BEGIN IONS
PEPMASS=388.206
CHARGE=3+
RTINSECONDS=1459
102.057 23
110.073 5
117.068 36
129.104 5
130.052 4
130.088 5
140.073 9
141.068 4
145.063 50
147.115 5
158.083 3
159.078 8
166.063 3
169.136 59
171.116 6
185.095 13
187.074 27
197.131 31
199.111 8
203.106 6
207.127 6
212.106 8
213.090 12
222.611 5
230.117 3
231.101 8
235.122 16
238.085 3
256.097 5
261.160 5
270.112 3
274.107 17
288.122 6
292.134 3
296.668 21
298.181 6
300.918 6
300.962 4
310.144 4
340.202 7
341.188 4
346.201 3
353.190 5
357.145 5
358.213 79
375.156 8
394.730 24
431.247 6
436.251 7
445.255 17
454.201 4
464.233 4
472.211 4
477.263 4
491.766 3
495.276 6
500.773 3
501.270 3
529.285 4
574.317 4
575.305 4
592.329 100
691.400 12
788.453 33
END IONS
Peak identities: 102.057 (imm E), 110.073 (imm H), 117.068 (a2), 129.104 (y1-H2O), 130.088 (y1-NH3), 145.063 (b2), 147.115 (y1), 159.078 (internal GE-CO), 169.136 (internal PV-CO), 171.116 (internal TP-CO), 187.074 (internal GE), 197.131 (internal PV), 199.111 (internal TP), 203.106 (internal ET-CO), 207.127 (internal PH-CO), 212.106 (internal PN), 213.090 (internal ET-H2O), 231.101 (internal ET), 235.122 (internal PH), 256.097 (b3-H2O), 261.160 (y2), 270.112 (internal GET-H2O), 274.107 (b3), 288.122 (internal GET), 296.668 (y5(2+)), 298.181 (internal TPV), 340.202 (y3-H2O), 341.188 (y3-NH3), 346.201 (y6(2+)), 357.145 (b4-H2O), 358.213 (y3), 375.156 (b4), 394.730 (y7(2+)), 431.247 (internal PVPH), 436.251 (y8-H2O(2+)), 445.255 (y8(2+)), 454.201 (b5-H2O), 472.211 (b5), 477.263 (y4-H2O), 495.276 (y4), 500.773 (y9-H2O(2+)), 501.270 (y9-H2O(2+) iso1), 529.285 (y10-H2O(2+)), 575.305 (y5-NH3), 592.329 (y5), 691.400 (y6), 788.453 (y7)
Assignment: SGETPVPHPNK (confident)
Modifications: none
Molecular formula: C50H79N15O17
Order not fixed by the main ion series: S1-G2

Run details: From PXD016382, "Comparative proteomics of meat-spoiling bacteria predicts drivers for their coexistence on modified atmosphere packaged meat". Experimental condition: material: bacterial cells; medium: meat simulation medium; time: exponential growth phase. Proteolytic enzyme: trypsin. Instrument and fragmentation method: Q Exactive HF-X, HCD.